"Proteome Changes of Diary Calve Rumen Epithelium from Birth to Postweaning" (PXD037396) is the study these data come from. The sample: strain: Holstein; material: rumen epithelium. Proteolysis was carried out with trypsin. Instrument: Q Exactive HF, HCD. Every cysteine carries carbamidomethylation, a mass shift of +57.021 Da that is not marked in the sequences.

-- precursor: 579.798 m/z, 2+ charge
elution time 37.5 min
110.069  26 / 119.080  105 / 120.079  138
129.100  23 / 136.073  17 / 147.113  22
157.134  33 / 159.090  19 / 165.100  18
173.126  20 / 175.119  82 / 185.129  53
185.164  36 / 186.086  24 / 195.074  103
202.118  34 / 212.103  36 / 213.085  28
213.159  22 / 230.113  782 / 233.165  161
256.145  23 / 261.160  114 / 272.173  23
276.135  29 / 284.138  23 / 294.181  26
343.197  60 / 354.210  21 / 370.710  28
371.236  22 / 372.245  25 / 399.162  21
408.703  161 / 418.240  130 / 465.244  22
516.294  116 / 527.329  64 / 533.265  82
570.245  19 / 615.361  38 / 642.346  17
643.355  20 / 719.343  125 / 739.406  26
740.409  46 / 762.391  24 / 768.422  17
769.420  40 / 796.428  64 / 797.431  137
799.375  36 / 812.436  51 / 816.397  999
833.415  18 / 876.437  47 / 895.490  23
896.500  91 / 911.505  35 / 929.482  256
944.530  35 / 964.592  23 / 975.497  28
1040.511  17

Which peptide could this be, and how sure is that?
TQLPWDSVGR
Confidence: 99%

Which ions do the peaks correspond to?
816.397	y7
230.113	b2
929.482	y8
408.703	y7(2+)
418.240	y4
719.343	y6
175.119	y1
533.265	y5
343.197	b3
212.103	b2-H2O
799.375	y7-NH3
202.118	a2
213.085	b2-NH3
256.145	internal PW-CO
284.138	internal PW
465.244	y8(2+)
159.090	immonium W
1040.511	y9-NH3

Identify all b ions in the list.
b2 and b3.